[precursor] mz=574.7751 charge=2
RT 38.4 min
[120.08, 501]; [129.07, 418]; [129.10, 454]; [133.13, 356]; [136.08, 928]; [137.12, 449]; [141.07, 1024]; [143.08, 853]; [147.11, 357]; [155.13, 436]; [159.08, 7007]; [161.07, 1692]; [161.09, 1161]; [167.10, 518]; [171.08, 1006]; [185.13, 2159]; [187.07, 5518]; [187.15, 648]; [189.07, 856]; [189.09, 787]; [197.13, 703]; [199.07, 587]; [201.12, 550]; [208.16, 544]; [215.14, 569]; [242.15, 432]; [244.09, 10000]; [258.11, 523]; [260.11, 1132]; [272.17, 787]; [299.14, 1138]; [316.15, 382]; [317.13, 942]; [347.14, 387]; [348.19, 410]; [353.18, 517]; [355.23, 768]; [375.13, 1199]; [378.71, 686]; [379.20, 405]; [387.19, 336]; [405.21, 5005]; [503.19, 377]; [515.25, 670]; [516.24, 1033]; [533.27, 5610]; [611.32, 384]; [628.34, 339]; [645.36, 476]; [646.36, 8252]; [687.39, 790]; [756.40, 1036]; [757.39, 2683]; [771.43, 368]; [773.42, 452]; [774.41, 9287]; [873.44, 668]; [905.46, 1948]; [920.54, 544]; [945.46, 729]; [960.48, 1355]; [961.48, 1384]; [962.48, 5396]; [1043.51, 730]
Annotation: 185.13: y1 +R(+10); 348.19: y2 +Y; 405.21: y3 +G; 533.27: y4 +Q; 646.36: y5 +L; 774.41: y6 +Q; 905.46: y7 +M; 962.48: y8 +G; 187.07: b2 +DA; 244.09: b3 +G; 375.13: b4 +M; 503.19: b5 +Q; 516.24: y4-NH3; 757.39: y6-NH3; 379.20: y6-NH3²⁺; 159.08: a2; 347.14: a4; 129.07: AG internal; 161.07: GM-CO internal; 189.07: GM internal; 242.15: QL internal; 260.11: MQ internal; 317.13: GMQ internal; 136.08: imm Y
Putative peptide: DAGMQLQGYR(+10), probability 99%
Modified residues: a heavy SILAC label on R10
Theoretical neutral mass: 1147.5320 Da
Share of listed intensity explained: 73%
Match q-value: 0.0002
Protein: Aspartate aminotransferase, mitochondrial (GOT2, P00505)
Protein positions: 171-180
Organism: Homo sapiens
Neutral mass: 1147.536 Da
Residues the ladder does not order: D1-A2

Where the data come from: organism=Homo sapiens. The sample: strain: HAP1; material: cells; dose: 5 µM; time: 4 hours; extract: diGly (ubiquitin remnant) peptide enrichment. Peptides were produced with trypsin as the protease. Spectra were acquired by HCD fragmentation; the instrument was Q Exactive Plus.